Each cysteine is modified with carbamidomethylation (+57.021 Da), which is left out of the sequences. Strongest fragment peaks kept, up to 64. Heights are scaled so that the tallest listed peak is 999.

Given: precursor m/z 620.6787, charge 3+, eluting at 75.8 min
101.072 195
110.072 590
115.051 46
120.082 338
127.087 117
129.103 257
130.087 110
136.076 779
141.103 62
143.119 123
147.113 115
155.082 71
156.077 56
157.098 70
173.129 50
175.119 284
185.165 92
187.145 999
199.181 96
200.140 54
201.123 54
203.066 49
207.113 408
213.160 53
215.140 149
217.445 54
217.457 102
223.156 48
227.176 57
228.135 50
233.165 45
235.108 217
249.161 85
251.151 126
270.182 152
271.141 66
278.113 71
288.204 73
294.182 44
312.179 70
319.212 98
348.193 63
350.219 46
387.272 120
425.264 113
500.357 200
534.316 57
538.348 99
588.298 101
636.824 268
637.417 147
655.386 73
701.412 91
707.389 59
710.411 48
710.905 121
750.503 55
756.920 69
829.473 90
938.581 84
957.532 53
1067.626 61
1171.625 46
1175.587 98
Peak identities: y1 = 175.119, y2 = 312.179, y3 = 425.264, y4 = 538.348, y5 = 701.412, y6 = 829.473, y7 = 957.532, y9 = 1171.625, y10++ = 707.389, y11++ = 756.920, b2 = 235.108, b3 = 348.193, a2 = 207.113, imm Q = 101.072, imm H = 110.072, imm Y = 136.076
Shortlist:
* AYIVK[+114.0429]DVQQYILHR [99%]
Modifications: a diglycine remnant of ubiquitin on K5 | Chemical formula: C85H134N24O23 | Share of listed intensity explained: 37% | Bond coverage: 11 of 13 | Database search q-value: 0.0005 | Protein: Ankyrin repeat domain-containing protein 50 (ANKRD50, Q9ULJ7) | Position in protein: 260-273 | Taxon: Homo sapiens | Observed mass: 1859.014 Da

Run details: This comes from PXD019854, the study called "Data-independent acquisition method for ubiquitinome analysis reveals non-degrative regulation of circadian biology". Sample organism: Homo sapiens. Sample conditions: strain: U2OS; material: cells; treatment: MG132 (proteasome inhibitor); dose: 10 µM; time: 4 h; medium: DMEM with 10% fetal bovine serum; extract: diGly (K-ε-GG) antibody enrichment; fraction: pool P2. Protease for the digest: trypsin. The mass spectrometer used was Q Exactive, with HCD as the fragmentation method.